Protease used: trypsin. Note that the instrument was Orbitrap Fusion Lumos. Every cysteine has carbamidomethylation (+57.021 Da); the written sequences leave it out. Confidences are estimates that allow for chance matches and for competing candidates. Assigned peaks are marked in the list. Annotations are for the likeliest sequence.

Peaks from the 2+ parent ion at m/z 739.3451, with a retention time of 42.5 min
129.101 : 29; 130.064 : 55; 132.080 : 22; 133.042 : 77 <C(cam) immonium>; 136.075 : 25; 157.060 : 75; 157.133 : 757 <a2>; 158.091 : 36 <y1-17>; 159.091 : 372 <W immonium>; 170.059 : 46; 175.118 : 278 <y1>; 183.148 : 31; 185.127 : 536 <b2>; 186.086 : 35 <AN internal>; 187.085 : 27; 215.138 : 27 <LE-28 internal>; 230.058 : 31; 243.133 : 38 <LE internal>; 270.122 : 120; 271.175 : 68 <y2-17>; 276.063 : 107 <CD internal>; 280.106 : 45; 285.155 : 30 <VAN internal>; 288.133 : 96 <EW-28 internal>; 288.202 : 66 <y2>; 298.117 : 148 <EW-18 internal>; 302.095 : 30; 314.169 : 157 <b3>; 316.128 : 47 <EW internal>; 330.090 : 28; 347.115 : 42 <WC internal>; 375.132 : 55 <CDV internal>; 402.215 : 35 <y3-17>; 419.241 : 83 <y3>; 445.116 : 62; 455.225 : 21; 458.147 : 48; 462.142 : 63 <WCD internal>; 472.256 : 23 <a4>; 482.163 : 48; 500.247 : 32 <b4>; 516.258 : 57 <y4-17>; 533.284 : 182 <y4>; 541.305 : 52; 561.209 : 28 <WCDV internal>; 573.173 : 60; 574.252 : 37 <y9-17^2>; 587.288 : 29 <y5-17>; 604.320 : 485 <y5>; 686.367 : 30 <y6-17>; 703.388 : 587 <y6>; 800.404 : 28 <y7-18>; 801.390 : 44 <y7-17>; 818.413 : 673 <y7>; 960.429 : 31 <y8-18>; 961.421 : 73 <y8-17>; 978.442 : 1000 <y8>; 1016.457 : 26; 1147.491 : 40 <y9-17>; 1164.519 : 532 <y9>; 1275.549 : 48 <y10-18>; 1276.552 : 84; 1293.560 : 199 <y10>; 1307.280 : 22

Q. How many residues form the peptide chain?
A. Its length is 12 residues.

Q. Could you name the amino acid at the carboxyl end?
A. Arginine (R).

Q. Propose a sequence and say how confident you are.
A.
1) ALEWCDVANMLR, 0.99